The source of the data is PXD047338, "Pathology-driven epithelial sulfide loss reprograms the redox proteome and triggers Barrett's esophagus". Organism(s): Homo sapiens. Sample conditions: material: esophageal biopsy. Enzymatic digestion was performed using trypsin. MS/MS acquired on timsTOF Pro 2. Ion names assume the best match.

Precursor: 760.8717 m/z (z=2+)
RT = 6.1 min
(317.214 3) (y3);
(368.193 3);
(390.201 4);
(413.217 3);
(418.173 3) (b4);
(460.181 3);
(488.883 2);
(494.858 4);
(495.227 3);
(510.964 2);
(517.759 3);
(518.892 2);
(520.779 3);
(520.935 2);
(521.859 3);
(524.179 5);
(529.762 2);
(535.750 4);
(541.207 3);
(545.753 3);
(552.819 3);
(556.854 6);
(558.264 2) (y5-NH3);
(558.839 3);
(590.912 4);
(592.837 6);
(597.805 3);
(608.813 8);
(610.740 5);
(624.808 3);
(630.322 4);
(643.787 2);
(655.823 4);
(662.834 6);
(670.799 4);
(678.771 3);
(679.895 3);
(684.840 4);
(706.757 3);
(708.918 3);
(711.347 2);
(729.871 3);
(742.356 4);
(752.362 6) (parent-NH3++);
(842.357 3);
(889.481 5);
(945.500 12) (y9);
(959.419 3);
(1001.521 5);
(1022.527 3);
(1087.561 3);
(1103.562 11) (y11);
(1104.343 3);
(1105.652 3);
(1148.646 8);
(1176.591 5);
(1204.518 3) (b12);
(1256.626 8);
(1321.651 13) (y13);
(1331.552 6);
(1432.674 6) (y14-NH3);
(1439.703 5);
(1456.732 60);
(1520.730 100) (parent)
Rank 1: AQM(+15.99)ASAGQGKEEAVK
Est. probability: 90%
Precursor mass error: -0.8 ppm
Source protein: Myosin-14 (MYH14, Q7Z406)
Residues: 1648-1662
Organism: Homo sapiens
Precursor neutral mass: 1519.729 Da
Residues whose order the peaks leave open: A1-Q2, M3-A4, S5-A6, G7-E12, A13-K15